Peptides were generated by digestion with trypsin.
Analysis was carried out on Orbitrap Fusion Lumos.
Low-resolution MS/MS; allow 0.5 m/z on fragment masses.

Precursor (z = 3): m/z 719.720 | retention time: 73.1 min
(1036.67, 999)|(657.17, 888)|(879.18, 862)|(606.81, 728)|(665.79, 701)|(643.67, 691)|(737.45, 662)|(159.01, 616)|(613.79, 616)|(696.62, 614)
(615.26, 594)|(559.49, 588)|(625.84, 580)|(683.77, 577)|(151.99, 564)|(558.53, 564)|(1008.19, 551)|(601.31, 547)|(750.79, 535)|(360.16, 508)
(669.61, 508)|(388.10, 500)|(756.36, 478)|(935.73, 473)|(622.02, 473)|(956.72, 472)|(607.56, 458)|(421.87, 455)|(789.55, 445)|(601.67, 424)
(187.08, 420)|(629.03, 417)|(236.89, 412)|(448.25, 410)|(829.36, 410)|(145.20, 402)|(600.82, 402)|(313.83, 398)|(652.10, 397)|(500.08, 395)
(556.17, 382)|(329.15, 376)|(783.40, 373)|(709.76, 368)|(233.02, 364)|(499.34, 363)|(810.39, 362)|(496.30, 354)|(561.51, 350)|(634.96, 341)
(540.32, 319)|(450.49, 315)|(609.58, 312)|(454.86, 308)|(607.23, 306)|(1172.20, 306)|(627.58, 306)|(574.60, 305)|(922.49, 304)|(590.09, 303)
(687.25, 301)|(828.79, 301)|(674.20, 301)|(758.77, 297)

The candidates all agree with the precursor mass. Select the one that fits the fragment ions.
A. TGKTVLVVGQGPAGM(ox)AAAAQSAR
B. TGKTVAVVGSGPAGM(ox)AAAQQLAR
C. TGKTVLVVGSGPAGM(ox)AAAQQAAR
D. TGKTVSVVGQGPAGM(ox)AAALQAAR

Option B. Matched ions (b and y): 8 for A, 15 for B, 7 for C and 10 for D.

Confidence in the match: very high, 99%
Peak annotations:
mz,ion
159.01,b2
329.15,b7^2+
388.10,b4
600.82,y12^2+
615.26,y5
665.79,b15^2+
750.79,y16^2+
756.36,b8
810.39,y8-H2O
956.72,b21^2+